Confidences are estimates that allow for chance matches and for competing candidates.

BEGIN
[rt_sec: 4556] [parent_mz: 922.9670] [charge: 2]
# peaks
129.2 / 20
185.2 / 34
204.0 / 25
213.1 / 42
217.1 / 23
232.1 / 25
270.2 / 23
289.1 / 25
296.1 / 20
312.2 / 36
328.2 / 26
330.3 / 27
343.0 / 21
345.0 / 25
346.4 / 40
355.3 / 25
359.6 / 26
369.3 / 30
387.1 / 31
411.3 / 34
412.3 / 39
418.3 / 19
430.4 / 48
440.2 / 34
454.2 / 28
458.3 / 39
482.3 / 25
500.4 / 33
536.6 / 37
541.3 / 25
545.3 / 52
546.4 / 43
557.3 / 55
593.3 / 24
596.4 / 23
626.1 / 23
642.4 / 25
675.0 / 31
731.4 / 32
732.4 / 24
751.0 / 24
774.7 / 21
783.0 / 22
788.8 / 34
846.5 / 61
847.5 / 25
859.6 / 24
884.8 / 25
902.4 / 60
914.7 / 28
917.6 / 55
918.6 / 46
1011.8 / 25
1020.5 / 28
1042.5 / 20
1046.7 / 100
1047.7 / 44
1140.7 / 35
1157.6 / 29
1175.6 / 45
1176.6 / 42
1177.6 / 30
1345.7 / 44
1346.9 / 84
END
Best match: VIDTAGLEEADADSLLGR (99%)
Theoretical neutral mass: 1843.9163 Da | Error: +1.7 ppm | Cleavages seen: 12 of 17 | Protein match: GTPase Der (engA, A0A1S1P018) | Residues: 55-72 | Organism: Methylorubrum extorquens | Observed mass: 1843.919 Da
Fragment annotation: 185.2 a2, 213.1 b2, 232.1 y2, 328.2 b3, 411.3 b4-H2O, 458.3 y4, 482.3 b5-H2O, 500.4 b5, 545.3 y5, 557.3 b6, 642.4 a7 or y6-H2O, 731.4 y7, 846.5 y8, 847.5 y8 isotope, 917.6 y9, 1046.7 y10, 1047.7 y10 isotope, 1157.6 y11-H2O or a12, 1175.6 y11, 1345.7 y13

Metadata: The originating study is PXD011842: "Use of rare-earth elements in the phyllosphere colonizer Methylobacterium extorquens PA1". The sample comes from Methylorubrum extorquens PA1. Sample conditions: strain: PA1; material: bacterial cells. Proteins were digested with trypsin. Instrument and fragmentation method: Orbitrap Fusion, HCD. MS2 resolution: low (0.5 m/z tolerance).